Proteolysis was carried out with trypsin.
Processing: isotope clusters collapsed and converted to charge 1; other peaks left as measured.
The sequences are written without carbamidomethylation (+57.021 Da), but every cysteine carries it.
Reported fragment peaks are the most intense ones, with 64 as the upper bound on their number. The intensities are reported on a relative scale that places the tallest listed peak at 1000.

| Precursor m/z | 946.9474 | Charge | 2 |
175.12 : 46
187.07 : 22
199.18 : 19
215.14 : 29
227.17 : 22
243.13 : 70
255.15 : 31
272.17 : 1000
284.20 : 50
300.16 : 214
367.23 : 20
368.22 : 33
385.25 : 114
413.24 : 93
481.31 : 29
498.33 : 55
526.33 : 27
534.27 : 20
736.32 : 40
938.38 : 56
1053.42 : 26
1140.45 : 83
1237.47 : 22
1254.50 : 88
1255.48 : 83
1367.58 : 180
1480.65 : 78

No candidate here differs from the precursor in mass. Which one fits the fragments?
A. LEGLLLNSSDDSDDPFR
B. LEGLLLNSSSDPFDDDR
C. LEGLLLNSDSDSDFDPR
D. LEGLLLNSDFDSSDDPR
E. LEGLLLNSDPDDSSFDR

Candidate C. Number of matched b and y ions: 12 for A, 10 for B, 14 for C, 12 for D and 11 for E.

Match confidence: very strong, 99%
Peak labels: 175.12 [y1]; 187.07 [int EG]; 199.18 [int LL-CO]; 215.14 [a2]; 227.17 [int LL]; 243.13 [b2]; 255.15 [y2-NH3]; 272.17 [y2]; 284.20 [int GLL]; 300.16 [b3]; 385.25 [a4]; 413.24 [b4]; 498.33 [a5]; 526.33 [b5]; 534.27 [y4]; 736.32 [y6]; 938.38 [y8]; 1053.42 [y9]; 1140.45 [y10]; 1237.47 [y11-NH3]; 1254.50 [y11]; 1367.58 [y12]; 1480.65 [y13]